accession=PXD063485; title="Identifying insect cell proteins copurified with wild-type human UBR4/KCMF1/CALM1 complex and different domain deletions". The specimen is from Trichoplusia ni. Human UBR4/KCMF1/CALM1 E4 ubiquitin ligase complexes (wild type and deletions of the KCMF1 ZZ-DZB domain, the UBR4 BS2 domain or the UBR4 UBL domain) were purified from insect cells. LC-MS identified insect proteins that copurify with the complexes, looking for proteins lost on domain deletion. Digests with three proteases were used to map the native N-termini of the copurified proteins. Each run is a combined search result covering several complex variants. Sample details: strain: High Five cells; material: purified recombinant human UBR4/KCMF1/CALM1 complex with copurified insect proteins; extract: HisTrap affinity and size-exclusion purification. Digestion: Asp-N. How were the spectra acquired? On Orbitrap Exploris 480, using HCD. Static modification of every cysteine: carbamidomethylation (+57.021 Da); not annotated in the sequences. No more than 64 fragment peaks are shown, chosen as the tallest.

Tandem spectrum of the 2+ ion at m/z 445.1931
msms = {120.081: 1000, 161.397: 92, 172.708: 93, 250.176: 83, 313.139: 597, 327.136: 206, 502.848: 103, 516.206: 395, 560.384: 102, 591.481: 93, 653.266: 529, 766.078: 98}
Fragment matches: 516.206: b_4, 653.266: b_5, 327.136: b_5++, 120.081: F immonium
Ranking:
- DREDHFA [80%]